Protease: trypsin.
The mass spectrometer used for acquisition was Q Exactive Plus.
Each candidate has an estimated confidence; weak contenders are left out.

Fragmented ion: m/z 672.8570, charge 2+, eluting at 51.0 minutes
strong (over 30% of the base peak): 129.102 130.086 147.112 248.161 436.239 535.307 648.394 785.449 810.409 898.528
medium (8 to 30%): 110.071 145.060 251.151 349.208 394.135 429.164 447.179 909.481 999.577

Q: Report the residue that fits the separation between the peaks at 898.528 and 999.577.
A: The residue mass of threonine (T) is 101.048, which matches the gap of 101.049.

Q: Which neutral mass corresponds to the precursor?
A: The value is 1343.699 Da, the product of (m/z − 1.00728) and 2.

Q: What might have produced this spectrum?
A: SGSNTLHLVSTTK
ID confidence: almost certain

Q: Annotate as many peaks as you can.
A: 110.071 is immonium H | 129.102 is y1-H2O | 130.086 is y1-NH3 | 145.060 is b2 | 147.112 is y1 | 248.161 is y2 | 251.151 is int. LH | 349.208 is y3 | 429.164 is b5-H2O | 436.239 is y4 | 447.179 is b5 | 535.307 is y5 | 648.394 is y6 | 785.449 is y7 | 810.409 is b8 | 898.528 is y8 | 909.481 is b9 | 999.577 is y9

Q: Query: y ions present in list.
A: y1, y2, y3, y4, y5, y6, y7, y8 and y9.